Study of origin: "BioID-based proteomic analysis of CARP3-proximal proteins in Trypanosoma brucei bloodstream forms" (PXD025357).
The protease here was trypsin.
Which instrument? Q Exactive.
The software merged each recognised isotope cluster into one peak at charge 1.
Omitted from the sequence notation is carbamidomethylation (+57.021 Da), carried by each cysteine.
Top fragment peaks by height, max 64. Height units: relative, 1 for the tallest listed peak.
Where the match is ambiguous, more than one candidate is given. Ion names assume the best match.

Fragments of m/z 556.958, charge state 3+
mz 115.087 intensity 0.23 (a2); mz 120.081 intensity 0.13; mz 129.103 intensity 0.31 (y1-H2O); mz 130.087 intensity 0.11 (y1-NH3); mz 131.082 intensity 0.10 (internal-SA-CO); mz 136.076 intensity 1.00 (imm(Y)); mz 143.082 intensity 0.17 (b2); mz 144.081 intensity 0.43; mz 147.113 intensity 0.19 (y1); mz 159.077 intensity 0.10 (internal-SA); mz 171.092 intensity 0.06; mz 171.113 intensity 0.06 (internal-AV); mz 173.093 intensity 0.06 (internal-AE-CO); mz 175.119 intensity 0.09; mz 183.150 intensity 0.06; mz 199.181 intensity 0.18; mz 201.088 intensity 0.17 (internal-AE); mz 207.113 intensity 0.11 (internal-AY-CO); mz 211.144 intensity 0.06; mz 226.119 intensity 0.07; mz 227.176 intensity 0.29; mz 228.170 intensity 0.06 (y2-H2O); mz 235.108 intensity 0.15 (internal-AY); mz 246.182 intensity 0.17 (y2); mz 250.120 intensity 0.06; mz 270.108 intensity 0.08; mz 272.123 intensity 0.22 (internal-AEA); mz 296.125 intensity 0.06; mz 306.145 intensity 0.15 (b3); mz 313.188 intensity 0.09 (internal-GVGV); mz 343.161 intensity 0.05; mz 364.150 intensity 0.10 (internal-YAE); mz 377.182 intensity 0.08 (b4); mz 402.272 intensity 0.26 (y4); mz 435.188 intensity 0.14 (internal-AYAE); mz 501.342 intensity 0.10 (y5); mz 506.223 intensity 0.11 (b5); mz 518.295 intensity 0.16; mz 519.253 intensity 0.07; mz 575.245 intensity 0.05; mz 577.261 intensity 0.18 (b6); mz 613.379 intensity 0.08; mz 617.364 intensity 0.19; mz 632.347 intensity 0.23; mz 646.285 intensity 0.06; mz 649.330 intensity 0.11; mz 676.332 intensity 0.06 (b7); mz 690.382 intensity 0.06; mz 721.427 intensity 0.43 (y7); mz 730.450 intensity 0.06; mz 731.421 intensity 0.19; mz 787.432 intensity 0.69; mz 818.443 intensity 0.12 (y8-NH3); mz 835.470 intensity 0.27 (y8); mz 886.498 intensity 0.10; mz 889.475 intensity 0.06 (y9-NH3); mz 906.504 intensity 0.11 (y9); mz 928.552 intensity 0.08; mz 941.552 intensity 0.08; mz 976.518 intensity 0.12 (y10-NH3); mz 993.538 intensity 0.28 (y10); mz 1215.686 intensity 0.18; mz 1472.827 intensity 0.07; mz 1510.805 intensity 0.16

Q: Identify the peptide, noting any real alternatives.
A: AAYAEAVSANYGVGVVK
Certainty: 99%

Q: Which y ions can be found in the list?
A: y1, y2, y4, y5, y7, y8, y9 and y10.

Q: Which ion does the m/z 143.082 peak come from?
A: What appears at m/z 143.082 is b2, namely the first 2 residues (AA), charge 1+.

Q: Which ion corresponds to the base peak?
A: Peak at m/z 136.076, assigned imm(Y): the immonium ion of tyrosine.